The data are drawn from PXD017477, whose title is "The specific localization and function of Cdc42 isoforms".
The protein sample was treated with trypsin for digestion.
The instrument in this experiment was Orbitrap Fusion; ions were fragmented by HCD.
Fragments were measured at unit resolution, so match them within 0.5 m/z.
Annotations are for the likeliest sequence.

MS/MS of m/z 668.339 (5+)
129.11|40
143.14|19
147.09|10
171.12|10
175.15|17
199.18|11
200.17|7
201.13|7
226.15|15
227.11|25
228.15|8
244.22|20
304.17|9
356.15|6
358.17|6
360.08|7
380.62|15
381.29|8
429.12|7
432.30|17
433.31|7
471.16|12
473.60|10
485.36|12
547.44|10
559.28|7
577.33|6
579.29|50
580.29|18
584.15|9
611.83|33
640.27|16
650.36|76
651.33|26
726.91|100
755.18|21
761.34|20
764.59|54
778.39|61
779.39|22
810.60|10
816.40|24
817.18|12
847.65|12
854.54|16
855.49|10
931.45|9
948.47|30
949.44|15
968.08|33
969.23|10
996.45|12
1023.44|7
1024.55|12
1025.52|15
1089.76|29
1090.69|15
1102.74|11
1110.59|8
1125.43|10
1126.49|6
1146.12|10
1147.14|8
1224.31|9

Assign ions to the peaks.
171.12: b3^2+, 175.15: y1, 226.15: b2-H2O, 227.11: b2-NH3, 244.22: b2, 304.17: y2, 432.30: y3, 547.44: b10^2+, 579.29: y4, 580.29: y4 iso1, 650.36: y5, 651.33: y5 iso1, 726.91: b19^3+, 761.34: y6-NH3 or b13^2+, 764.59: b20^3+, 778.39: y6, 779.39: y6 iso1, 816.40: y14^2+ or b22^3+, 854.54: b15^2+, 931.45: y8-NH3, 948.47: y8, 949.44: y8 iso1, 1089.76: b19^2+, 1146.12: b20^2+, 1224.31: b22^2+

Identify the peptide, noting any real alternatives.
{"KDPQGLGLHFYKHGEPEEDIVGLQAFQER": "99%"}

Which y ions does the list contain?
y1, y2, y3, y4, y5, y6 and y8.

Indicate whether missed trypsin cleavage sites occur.
2 left uncut: after K1 and K12.

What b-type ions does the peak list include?
b2, b3, b10, b15, b19, b20 and b22.